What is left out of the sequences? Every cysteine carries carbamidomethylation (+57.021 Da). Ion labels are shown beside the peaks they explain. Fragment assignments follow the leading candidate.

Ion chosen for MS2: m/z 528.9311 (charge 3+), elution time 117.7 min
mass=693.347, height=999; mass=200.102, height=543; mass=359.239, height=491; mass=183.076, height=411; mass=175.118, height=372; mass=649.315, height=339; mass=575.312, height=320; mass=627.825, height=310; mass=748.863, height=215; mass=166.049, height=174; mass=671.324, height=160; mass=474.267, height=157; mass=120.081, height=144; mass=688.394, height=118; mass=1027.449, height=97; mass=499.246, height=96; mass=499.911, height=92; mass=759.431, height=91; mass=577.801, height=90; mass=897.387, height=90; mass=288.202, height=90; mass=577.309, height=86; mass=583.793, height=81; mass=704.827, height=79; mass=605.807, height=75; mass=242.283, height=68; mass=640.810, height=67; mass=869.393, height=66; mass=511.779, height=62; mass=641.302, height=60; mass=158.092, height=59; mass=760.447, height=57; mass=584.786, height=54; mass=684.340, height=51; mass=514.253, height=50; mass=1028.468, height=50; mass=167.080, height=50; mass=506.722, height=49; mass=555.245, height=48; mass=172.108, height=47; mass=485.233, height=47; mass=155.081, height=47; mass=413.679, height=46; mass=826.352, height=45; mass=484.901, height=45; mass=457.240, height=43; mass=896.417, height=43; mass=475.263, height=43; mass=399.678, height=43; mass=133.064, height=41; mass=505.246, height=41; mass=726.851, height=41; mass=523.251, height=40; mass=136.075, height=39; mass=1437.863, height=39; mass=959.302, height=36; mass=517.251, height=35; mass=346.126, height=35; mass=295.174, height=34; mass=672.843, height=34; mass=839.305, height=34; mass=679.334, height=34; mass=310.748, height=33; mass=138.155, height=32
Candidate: not identified
Observed mass: 1583.771 Da

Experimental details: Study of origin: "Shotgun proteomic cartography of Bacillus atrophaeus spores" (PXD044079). Taxonomy: Bacillus atrophaeus ATCC 9372. Sample details: strain: ATCC 9372; material: spores; extract: SDS-PAGE single band, trypsin digest. Enzyme used for proteolysis: trypsin. Recorded on Q Exactive HF.